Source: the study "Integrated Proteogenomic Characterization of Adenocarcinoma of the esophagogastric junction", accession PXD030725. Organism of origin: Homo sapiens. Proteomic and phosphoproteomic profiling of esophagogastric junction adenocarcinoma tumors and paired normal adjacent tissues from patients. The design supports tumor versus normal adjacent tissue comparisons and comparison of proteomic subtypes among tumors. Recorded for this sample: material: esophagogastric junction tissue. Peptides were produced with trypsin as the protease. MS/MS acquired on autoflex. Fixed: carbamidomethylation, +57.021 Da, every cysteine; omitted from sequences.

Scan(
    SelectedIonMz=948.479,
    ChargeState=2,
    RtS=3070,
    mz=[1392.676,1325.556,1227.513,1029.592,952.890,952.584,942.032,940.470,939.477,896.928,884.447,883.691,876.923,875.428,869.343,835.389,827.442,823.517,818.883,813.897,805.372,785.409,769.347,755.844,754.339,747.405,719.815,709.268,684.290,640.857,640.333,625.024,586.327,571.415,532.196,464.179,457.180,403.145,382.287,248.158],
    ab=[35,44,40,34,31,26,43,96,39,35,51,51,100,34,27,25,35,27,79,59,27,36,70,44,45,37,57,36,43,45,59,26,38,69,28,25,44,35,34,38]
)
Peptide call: EDGTTLHDGFHDLVVLK (almost certain)
Modified residues: none | Explained intensity: 37% | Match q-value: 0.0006 | Organism: Homo sapiens | Order not shown by the fragments: E1-T4, T5-L6, D8-F10, H11-D12
Matched peaks: 818.88 = b(15) 2+ | 769.35 = b(14) 2+ | 571.42 = y(5) | 640.33 = y(11) 2+ | 719.82 = b(13) 2+ | 754.34 = b(7) | 457.18 = HDGF internal | 1325.56 = b(12) | 939.48 = parent-H2O 2+ | 747.41 = y(13) 2+ | 403.15 = b(4) | 875.43 = b(16) 2+ | 823.52 = y(7)